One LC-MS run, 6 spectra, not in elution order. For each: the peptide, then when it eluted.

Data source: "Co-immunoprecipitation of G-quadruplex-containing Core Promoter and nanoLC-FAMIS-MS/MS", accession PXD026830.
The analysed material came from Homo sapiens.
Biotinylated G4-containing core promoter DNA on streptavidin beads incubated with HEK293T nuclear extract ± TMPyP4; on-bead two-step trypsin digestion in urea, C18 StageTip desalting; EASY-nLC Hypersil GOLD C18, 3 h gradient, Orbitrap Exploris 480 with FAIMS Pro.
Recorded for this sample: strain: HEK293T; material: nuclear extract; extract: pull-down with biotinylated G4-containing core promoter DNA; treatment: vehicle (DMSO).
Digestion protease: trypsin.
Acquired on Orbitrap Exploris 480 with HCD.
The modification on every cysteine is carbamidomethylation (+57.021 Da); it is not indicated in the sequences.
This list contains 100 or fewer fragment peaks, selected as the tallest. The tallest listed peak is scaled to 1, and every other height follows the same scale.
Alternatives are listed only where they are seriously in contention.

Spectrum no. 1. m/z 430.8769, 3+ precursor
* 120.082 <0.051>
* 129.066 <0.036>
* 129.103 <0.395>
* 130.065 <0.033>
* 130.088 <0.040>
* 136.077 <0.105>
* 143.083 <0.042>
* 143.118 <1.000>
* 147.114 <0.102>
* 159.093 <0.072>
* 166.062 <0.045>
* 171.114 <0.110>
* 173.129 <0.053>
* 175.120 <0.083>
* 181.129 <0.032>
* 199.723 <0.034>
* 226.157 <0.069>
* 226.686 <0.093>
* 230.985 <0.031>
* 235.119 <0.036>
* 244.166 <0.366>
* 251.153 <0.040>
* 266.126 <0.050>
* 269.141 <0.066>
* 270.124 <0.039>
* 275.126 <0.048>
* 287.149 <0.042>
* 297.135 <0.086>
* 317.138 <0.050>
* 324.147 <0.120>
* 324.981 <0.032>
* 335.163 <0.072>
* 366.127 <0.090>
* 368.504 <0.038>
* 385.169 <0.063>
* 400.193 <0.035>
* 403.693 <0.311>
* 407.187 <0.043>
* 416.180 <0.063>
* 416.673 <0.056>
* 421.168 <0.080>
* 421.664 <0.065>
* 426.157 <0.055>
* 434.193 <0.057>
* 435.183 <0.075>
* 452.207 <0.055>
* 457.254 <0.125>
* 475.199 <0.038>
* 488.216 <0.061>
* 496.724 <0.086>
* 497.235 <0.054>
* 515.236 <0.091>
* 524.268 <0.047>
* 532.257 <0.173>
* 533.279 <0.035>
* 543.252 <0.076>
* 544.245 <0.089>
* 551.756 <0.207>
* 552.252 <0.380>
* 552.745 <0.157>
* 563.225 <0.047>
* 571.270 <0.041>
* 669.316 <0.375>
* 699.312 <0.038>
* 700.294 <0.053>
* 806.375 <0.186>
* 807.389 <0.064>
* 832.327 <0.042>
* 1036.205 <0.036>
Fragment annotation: y1 at 147.114 | y2 at 244.166 | y4 at 532.257 | y5 at 669.316 | y5^2+ at 335.163 | y6 at 806.375 | y6^2+ at 403.693 | b2 at 171.114 | y1-H2O at 129.103 | y1-NH3 at 130.088 | y2-H2O at 226.157 | y4-NH3 at 515.236 | y7-NH3^2+ at 488.216 | y8-NH3^2+ at 552.252 | a2 at 143.118 | internal HQ at 266.126 | internal HH at 275.126 | internal WH at 324.147 | internal HQC at 426.157 | internal QWH at 452.207 | imm W at 159.093
Best match: GLQWHHQCPK (99%)
RT: 11.6 min

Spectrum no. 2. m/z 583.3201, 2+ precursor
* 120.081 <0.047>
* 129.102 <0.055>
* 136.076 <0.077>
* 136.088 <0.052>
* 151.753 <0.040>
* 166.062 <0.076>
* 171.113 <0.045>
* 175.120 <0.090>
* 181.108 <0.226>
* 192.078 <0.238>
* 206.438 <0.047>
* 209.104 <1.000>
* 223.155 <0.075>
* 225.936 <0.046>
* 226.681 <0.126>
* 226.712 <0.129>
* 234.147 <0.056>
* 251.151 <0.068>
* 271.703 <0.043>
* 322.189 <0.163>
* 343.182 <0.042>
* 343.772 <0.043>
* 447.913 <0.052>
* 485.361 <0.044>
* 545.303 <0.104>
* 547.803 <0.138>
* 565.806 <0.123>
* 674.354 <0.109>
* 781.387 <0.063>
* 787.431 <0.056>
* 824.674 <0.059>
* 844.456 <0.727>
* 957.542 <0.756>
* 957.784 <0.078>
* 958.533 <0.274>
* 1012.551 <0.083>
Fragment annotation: y1 at 175.120 | y4 at 545.303 | y5 at 674.354 | y6 at 787.431 | y7 at 844.456 | y8 at 957.542 | y9^2+ at 547.803 | b2 at 209.104 | b3 at 322.189 | a2 at 181.108 | internal LG at 171.113 | internal HL-CO at 223.155 | internal HL at 251.151
Best match: AHLGLEEQLR (99%)
RT: 35.5 min

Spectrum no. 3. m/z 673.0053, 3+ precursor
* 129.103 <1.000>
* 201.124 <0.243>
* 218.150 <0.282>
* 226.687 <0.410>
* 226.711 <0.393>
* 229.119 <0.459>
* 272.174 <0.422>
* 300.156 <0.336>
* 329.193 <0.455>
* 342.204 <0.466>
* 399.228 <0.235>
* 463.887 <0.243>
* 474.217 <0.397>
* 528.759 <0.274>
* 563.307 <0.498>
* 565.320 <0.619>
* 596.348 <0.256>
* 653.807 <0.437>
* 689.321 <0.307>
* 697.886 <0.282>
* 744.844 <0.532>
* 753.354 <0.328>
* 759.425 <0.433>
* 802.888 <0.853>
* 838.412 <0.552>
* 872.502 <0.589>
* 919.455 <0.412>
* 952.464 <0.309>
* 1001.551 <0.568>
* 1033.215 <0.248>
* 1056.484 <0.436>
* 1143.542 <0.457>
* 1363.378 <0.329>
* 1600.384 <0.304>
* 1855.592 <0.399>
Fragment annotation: y2 at 272.174 | y3 at 329.193 | y5 at 563.307 | y8 at 919.455 | y9^2+ at 528.759 | y10 at 1143.542 | y11^2+ at 653.807 | y12^2+ at 689.321 | y13^2+ at 753.354 | y14^2+ at 802.888 | y15^2+ at 838.412 | y17^2+ at 952.464 | b2 at 229.119 | b3 at 342.204 | y13-NH3^2+ at 744.844 | a2 at 201.124 | internal DLA at 300.156 | internal DLAV at 399.228
Best match: LDLAVQAYSHQNNPHGPR (99%)
RT: 40.4 min

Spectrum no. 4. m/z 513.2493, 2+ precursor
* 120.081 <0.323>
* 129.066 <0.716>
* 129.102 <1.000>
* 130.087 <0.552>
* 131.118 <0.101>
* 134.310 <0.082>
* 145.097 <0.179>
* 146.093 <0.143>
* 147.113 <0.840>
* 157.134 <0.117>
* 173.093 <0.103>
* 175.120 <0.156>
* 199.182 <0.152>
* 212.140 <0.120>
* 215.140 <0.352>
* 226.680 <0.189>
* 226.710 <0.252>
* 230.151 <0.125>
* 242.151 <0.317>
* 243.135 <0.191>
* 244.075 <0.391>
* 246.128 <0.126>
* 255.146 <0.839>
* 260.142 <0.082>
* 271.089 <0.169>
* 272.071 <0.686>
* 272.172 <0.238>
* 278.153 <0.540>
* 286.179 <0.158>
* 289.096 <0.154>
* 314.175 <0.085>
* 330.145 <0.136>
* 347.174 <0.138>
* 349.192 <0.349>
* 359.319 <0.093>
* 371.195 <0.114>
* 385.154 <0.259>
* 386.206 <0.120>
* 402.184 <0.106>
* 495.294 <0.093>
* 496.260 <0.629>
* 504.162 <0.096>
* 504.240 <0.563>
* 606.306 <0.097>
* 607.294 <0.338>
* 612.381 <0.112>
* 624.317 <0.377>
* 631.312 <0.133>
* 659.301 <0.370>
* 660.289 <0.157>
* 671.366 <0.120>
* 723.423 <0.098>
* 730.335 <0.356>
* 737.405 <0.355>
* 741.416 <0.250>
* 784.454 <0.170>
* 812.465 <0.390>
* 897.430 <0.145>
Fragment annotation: y1 at 147.113 | y2 at 278.153 | y3 at 349.192 | y4 at 496.260 | y5 at 624.317 | y6 at 737.405 | y7 at 897.430 | b2 at 289.096 | b3 at 402.184 | y1-H2O at 129.102 | y1-NH3 at 130.087 | y2-H2O at 260.142 | y5-NH3 at 607.294 | b2-H2O at 271.089 | b2-NH3 at 272.071 | b3-NH3 at 385.154 | b5-H2O at 659.301 | b5-NH3 at 660.289 | b6-H2O at 730.335 | p-H2O^2+ at 504.240 | internal LQ at 242.151 | internal QFA at 347.174 | imm F at 120.081
Best match: QCLQFAMK (99%)
RT: 48.6 min

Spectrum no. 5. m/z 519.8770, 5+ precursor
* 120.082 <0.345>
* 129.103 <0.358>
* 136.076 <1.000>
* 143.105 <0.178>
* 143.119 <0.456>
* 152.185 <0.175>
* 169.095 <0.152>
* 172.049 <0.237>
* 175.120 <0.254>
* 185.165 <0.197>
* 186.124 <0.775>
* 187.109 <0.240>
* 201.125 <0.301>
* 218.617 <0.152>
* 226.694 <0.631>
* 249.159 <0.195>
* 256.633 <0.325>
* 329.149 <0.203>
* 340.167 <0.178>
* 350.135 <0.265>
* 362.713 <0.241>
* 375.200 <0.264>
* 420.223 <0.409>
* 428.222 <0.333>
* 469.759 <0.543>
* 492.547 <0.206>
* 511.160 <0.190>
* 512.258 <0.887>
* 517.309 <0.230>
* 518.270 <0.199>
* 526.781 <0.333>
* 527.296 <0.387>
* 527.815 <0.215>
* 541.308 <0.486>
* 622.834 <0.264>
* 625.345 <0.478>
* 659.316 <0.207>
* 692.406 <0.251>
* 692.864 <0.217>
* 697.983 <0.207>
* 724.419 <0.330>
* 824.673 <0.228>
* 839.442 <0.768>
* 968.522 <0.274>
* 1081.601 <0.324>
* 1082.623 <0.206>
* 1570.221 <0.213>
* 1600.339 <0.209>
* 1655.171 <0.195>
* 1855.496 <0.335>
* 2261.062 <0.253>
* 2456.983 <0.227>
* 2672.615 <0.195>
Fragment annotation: y1 at 175.120 | y3 at 375.200 | y4 at 512.258 | y4^2+ at 256.633 | y5 at 625.345 | y6 at 724.419 | y6^2+ at 362.713 | y7 at 839.442 | y7^2+ at 420.223 | y8^2+ at 469.759 | y9^2+ at 526.781 | b7^2+ at 428.222 | b8 at 968.522 | b9 at 1081.601 | b9^2+ at 541.308 | b10^2+ at 622.834 | y9-NH3^2+ at 518.270 | internal NVD at 329.149 | internal YEG at 350.135 | imm F at 120.082 | imm Y at 136.076
Best match: AKELFHELIYEGINVDVIHAER (98%)
RT: 114.0 min

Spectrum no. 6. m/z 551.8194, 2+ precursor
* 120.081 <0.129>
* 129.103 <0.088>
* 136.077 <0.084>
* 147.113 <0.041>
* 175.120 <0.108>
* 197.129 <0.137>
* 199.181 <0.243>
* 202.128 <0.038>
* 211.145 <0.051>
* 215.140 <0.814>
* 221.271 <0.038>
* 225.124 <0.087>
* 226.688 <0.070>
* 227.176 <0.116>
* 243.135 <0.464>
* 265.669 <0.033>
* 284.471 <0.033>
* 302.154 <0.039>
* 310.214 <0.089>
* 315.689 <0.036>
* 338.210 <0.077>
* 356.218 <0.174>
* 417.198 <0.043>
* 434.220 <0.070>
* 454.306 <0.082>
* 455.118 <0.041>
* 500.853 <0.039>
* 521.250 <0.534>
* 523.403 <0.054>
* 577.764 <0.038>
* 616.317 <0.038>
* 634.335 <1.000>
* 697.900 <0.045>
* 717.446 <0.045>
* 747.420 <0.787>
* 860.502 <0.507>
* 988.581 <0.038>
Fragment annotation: y1 at 175.120 | y3 at 434.220 | y4 at 521.250 | y5 at 634.335 | y6 at 747.420 | y7 at 860.502 | b2 at 243.135 | b3 at 356.218 | b2-H2O at 225.124 | b3-H2O at 338.210 | a2 at 215.140 | internal II-CO at 199.181 | internal II at 227.176
Best match: EIIILSCVR (99%)
RT: 82.5 min